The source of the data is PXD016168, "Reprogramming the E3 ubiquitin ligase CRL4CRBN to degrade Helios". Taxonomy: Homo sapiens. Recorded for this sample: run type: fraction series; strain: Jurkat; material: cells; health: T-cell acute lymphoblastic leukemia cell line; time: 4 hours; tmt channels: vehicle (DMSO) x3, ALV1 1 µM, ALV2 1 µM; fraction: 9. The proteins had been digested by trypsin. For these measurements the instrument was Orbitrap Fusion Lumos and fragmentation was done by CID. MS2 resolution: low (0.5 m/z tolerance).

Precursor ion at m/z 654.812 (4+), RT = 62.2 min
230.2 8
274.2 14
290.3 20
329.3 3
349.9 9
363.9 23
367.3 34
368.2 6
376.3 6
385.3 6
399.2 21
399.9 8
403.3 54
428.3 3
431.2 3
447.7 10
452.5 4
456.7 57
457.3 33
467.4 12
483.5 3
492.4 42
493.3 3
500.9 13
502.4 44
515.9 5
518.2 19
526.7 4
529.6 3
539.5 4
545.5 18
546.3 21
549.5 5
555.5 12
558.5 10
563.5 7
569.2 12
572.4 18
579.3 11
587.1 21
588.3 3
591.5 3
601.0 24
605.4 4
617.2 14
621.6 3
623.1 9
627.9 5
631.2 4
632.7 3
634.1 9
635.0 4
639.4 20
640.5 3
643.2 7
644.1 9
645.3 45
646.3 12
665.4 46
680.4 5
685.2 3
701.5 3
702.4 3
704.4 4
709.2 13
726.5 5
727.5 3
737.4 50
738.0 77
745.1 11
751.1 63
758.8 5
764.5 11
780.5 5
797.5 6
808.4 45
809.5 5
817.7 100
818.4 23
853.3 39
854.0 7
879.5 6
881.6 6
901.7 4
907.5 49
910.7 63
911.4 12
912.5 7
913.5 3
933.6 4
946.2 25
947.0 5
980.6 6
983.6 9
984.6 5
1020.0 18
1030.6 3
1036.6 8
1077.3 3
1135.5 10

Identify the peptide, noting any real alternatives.
(+229.16)-HPDFADAC(+57.02)GLMNNNIEEQRR
How sure: near certain

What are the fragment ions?
290.3 = b3^2+, 363.9 = b4^2+, 367.3 = b1, 368.2 = b1 13C, 399.2 = b5^2+, 456.7 = b6^2+, 492.4 = b7^2+, 545.5 = y13^3+, 569.2 = y14^3+, 572.4 = b8^2+, 579.3 = b3, 601.0 = b9^2+, 709.2 = y11^2+, 726.5 = b4, 737.4 = y12^2+, 797.5 = b5, 817.7 = y13^2+, 853.3 = y14^2+, 910.7 = y15^2+, 946.2 = y16^2+, 983.6 = b7, 984.6 = b7 13C